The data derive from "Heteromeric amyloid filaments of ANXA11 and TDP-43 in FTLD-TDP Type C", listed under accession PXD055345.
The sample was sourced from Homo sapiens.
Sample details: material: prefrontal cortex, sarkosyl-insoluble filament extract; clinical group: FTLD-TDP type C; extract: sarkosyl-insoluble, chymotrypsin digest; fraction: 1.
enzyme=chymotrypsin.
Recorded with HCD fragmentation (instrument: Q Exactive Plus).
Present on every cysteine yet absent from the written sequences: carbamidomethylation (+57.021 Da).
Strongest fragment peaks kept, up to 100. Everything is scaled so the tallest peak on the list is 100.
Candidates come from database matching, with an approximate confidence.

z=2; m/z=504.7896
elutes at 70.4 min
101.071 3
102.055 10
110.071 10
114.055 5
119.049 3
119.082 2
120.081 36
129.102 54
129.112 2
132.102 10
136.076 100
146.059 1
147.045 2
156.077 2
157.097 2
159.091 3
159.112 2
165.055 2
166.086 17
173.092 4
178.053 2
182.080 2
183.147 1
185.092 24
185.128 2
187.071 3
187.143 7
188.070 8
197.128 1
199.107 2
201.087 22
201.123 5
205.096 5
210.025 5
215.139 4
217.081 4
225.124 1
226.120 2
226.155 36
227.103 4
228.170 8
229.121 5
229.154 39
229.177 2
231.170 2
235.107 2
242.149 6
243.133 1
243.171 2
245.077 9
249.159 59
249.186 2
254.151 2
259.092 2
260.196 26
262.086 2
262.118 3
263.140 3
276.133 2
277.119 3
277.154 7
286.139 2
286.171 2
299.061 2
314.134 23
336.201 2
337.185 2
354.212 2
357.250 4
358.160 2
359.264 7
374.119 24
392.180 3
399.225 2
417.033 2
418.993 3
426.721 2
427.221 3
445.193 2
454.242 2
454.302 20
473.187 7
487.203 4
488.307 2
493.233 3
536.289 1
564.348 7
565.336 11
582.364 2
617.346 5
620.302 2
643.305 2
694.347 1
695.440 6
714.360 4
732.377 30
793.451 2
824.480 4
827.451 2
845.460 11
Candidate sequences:
1. (+42.01)-AAEIQPKPL [near certain, 99%]
PTMs: acetylation on the N-terminus
Formula: C46H77N11O14
Theoretical neutral mass: 1007.5651 Da
Precursor error: -0.5 ppm
Share of listed intensity explained: 21%
Bonds covered: 8 of 8
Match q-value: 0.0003
Source protein: WD repeat and FYVE domain-containing protein 2 (WDFY2, Q96P53)
Taxon: Homo sapiens
Order taken from the database: none
Peak assignments: 132.102 = y1, 229.154 = y2, 357.250 = y3, 454.302 = y4, 582.364 = y5, 695.440 = y6, 824.480 = y7, 114.055 = b1, 185.092 = b2, 314.134 = b3, 427.221 = b4, 565.336 = y5-NH3, 157.097 = a2, 286.139 = a3, 399.225 = a4, 101.071 = Imm-Q, 102.055 = Imm-E